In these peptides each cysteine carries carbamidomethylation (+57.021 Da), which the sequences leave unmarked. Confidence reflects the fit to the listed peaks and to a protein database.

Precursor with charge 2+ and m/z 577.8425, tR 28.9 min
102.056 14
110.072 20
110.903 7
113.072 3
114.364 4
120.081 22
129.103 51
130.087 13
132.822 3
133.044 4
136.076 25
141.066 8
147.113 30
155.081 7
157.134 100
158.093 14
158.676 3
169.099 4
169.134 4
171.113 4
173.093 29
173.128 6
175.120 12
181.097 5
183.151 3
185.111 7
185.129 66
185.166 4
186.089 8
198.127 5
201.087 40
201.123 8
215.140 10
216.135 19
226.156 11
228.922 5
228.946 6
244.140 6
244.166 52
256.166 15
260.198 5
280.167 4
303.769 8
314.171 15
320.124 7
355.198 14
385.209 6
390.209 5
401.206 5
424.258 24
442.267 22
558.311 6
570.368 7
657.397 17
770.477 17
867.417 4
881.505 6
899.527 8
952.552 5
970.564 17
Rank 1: ALAELSKPTPK (confidence 99%)
Molecular formula: C52H91N13O16
Calculated monoisotopic mass: 1153.6707 Da
Error: -0.2 ppm
Intensity explained: 70%
Protein's organism: Drosophila melanogaster
Neutral mass: 1153.670 Da
Order not shown by the fragments: A1-L2, P8-T9
Fragment ions:
102.056 14 imm. E
110.072 20 none
110.903 7 none
113.072 3 none
114.364 4 none
120.081 22 none
129.103 51 y1-H2O+
130.087 13 y1-NH3+
132.822 3 none
133.044 4 none
136.076 25 none
141.066 8 none
147.113 30 y1+
155.081 7 none
157.134 100 a2+
158.093 14 none
158.676 3 none
169.099 4 none
169.134 4 none
171.113 4 none
173.093 29 internal-AE-CO
173.128 6 internal-LS-CO
175.120 12 none
181.097 5 none
183.151 3 none
185.111 7 none
185.129 66 b2+
185.166 4 none
186.089 8 none
198.127 5 none
201.087 40 internal-AE
201.123 8 internal-LS
215.140 10 none
216.135 19 internal-SK
226.156 11 y2-H2O+
228.922 5 none
228.946 6 none
244.140 6 none
244.166 52 y2+
256.166 15 b3+
260.198 5 none
280.167 4 none
303.769 8 none
314.171 15 internal-LAE
320.124 7 none
355.198 14 none
385.209 6 b4+
390.209 5 none
401.206 5 internal-AELS
424.258 24 y4-H2O+
442.267 22 y4+
558.311 6 none
570.368 7 y5+
657.397 17 y6+
770.477 17 y7+
867.417 4 none
881.505 6 y8-H2O+
899.527 8 y8+
952.552 5 y9-H2O+
970.564 17 y9+

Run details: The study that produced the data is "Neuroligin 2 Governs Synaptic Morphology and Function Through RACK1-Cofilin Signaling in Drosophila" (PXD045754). The sample was prepared from Drosophila melanogaster. Experimental condition: extract: affinity pull-down. Digestion was done with trypsin. MS2 spectra: HCD, acquired on Q Exactive.